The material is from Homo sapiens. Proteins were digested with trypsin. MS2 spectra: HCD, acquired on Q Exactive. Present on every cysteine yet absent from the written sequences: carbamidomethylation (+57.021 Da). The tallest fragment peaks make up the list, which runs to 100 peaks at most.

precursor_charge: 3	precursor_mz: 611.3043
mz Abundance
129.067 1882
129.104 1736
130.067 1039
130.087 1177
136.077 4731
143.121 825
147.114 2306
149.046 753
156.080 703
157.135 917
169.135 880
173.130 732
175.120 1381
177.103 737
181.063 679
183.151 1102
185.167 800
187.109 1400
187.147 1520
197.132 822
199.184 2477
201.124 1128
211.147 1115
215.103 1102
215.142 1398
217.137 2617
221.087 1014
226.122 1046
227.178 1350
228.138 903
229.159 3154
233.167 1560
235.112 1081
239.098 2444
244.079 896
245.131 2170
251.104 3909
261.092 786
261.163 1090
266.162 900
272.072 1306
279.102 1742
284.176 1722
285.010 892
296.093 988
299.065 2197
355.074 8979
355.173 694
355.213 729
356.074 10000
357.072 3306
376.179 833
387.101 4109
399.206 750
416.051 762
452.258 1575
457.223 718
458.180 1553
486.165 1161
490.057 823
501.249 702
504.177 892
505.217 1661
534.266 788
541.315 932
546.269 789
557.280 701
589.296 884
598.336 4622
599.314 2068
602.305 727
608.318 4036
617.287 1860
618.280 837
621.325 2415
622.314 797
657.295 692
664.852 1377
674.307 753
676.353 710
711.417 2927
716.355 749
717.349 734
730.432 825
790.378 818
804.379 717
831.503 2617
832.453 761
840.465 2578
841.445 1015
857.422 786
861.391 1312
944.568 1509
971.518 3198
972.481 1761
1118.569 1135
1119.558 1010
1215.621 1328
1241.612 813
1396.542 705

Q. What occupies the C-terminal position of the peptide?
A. The residue is lysine (K).

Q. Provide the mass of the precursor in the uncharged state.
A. Using (m/z − 1.00728) × 3, the mass is 1830.891 Da.

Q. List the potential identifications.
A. {"ECDVLPFMEIGSVAHK": 0.99}

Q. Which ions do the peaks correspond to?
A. 129.104 [y1-H2O] | 130.087 [y1-NH3] | 147.114 [y1] | 266.162 [y2-H2O] | 272.072 [b2-H2O] | 284.176 [y2] | 355.213 [y3] | 387.101 [b3-H2O] | 486.165 [b4-H2O] | 504.177 [b4] | 505.217 [int(PFME)] | 541.315 [y5] | 598.336 [y6] | 599.314 [y11-H2O++] | 608.318 [y11++] | 664.852 [y12++] | 711.417 [y7] | 840.465 [y8] | 861.391 [b7] | 971.518 [y9] | 1118.569 [y10] | 1215.621 [y11]

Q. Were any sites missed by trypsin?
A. There are none.

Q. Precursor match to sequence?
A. Calc. m/z 611.2954, error +14.5 ppm.

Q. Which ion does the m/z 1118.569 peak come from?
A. The peak at m/z 1118.569 is assigned to y10, which represents the last 10 residues (FMEIGSVAHK), charge 1+.